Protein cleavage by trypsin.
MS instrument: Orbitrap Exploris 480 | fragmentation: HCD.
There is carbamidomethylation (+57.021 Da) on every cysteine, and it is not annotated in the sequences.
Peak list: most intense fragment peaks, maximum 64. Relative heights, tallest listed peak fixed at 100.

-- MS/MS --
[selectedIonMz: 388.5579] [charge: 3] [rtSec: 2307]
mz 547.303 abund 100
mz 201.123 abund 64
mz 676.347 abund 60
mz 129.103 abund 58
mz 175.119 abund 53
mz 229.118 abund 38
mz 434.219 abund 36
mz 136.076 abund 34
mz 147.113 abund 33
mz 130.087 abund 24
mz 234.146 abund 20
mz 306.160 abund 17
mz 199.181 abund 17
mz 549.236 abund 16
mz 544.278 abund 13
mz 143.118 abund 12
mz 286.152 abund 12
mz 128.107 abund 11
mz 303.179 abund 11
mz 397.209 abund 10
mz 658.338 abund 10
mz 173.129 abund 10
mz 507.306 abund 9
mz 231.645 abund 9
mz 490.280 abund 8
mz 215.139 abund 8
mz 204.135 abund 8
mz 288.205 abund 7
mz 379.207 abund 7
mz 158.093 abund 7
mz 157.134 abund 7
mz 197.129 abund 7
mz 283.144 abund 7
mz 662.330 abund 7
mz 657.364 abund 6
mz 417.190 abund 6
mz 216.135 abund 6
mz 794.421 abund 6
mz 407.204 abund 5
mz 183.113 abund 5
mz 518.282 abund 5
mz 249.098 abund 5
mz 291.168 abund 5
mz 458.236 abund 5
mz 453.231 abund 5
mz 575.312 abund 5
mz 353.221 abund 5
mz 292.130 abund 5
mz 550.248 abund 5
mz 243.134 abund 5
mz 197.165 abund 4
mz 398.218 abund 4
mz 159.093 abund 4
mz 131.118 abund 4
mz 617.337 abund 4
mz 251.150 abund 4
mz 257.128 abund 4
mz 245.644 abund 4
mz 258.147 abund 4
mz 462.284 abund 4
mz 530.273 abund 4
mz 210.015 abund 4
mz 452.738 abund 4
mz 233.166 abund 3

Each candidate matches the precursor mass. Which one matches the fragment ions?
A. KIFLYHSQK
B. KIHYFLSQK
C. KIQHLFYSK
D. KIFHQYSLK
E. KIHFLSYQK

The answer is C, KIQHLFYSK.

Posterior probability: 99%
Fragment annotation: 147.113 (y1 +K) | 234.146 (y2 +S) | 397.209 (y3 +Y) | 544.278 (y4 +F) | 657.364 (y5 +L) | 794.421 (y6 +H) | 518.282 (y8 2+ +IQ) | 507.306 (b4) | 129.103 (y1-H2O) | 130.087 (y1-NH3) | 216.135 (y2-H2O) | 452.738 (y7-H2O 2+) | 453.231 (y7-NH3 2+) | 353.221 (b3-NH3) | 490.280 (b4-NH3) | 245.644 (b4-NH3 2+) | 379.207 (int IQH) | 398.218 (int HLF) | 136.076 (immonium Y)